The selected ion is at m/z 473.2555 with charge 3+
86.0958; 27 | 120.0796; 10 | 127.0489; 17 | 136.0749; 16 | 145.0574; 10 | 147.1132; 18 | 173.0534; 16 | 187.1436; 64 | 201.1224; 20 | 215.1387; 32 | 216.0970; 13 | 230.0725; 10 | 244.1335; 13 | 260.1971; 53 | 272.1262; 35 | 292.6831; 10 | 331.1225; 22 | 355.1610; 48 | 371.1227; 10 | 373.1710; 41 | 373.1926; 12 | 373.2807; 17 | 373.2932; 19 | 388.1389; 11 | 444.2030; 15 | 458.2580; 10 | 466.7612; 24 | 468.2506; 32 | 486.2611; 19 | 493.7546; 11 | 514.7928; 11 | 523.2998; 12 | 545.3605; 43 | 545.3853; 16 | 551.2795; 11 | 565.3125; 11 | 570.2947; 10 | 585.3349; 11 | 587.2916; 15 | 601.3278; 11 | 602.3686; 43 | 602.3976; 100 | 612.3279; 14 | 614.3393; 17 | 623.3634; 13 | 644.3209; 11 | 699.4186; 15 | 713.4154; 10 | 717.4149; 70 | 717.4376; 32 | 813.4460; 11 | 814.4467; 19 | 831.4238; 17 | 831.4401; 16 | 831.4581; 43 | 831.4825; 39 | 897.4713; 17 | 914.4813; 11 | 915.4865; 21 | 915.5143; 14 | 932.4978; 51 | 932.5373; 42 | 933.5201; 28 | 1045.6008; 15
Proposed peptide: GDVTITNDGATILK (prob. 0.99)
PTMs: none
Error: -1.0 ppm
Intensity explained: 65%
Bond coverage: 11 of 13
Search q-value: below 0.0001
Measured neutral mass: 1416.745 Da
Stretches of unproven order: G1-D2, A10-T11
Interpreted peaks:
86.0958; 27 "imm L/I" | 120.0796; 10 "?" | 127.0489; 17 "?" | 136.0749; 16 "?" | 145.0574; 10 "?" | 147.1132; 18 "y1" | 173.0534; 16 "b2" | 187.1436; 64 "y3++" | 201.1224; 20 "int VT" | 215.1387; 32 "int TI" | 216.0970; 13 "int TN" | 230.0725; 10 "?" | 244.1335; 13 "a3" | 260.1971; 53 "y2" | 272.1262; 35 "b3" | 292.6831; 10 "?" | 331.1225; 22 "int TND" | 355.1610; 48 "b4-H2O" | 371.1227; 10 "?" | 373.1710; 41 "b4" | 373.1926; 12 "?" | 373.2807; 17 "y3" | 373.2932; 19 "?" | 388.1389; 11 "?" | 444.2030; 15 "?" | 458.2580; 10 "a5" | 466.7612; 24 "y9++" | 468.2506; 32 "b5-H2O" | 486.2611; 19 "b5" | 493.7546; 11 "?" | 514.7928; 11 "y10-NH3++" | 523.2998; 12 "y10++" | 545.3605; 43 "y5" | 545.3853; 16 "?" | 551.2795; 11 "?" | 565.3125; 11 "y11-NH3++" | 570.2947; 10 "?" | 585.3349; 11 "?" | 587.2916; 15 "?" | 601.3278; 11 "?" | 602.3686; 43 "?" | 602.3976; 100 "y6" | 612.3279; 14 "?" | 614.3393; 17 "y12-H2O++" | 623.3634; 13 "y12++" | 644.3209; 11 "?" | 699.4186; 15 "?" | 713.4154; 10 "?" | 717.4149; 70 "y7" | 717.4376; 32 "?" | 813.4460; 11 "y8-H2O" | 814.4467; 19 "y8-NH3" | 831.4238; 17 "?" | 831.4401; 16 "?" | 831.4581; 43 "y8" | 831.4825; 39 "?" | 897.4713; 17 "?" | 914.4813; 11 "y9-H2O" | 915.4865; 21 "y9-NH3" | 915.5143; 14 "?" | 932.4978; 51 "y9" | 932.5373; 42 "?" | 933.5201; 28 "?" | 1045.6008; 15 "y10"

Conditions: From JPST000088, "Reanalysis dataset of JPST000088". This sample is of Homo sapiens origin. The protein sample was treated with trypsin for digestion. MS used: TripleTOF 5600.